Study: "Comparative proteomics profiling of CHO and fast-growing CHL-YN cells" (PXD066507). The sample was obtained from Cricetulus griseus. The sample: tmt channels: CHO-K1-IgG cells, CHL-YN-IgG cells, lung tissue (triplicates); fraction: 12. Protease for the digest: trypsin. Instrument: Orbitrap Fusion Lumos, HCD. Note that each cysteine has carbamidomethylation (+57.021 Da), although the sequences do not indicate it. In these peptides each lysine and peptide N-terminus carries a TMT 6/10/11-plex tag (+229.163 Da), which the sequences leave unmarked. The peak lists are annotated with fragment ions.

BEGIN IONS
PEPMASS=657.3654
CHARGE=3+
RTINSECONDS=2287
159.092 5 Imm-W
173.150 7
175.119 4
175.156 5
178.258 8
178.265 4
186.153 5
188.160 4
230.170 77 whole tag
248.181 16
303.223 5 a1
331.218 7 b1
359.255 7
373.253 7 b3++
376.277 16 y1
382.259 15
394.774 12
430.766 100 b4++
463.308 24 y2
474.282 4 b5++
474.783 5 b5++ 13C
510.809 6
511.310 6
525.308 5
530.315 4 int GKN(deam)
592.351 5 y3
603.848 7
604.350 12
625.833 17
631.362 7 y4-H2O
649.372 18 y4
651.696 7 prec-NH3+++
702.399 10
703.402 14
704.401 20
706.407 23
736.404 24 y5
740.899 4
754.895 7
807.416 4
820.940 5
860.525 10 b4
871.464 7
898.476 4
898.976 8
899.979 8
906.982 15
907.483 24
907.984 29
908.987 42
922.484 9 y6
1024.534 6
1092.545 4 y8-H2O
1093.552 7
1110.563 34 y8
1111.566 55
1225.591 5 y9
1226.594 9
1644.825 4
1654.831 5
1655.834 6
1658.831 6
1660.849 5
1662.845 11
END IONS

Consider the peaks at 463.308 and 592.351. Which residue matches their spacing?
Taking the difference yields 129.043, in agreement with glutamate (E), residue mass 129.043.

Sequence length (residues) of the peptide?
Its length is 12 residues.

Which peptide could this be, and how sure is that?
TGKN(deam)STWSGESK, almost certain, 99%

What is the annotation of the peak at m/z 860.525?
It is b4 at m/z 860.525: the first 4 residues (TGKN), charge 1+.

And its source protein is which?
Nucleolin (Ncl, A0A8C2QPD9), residues 476 to 487.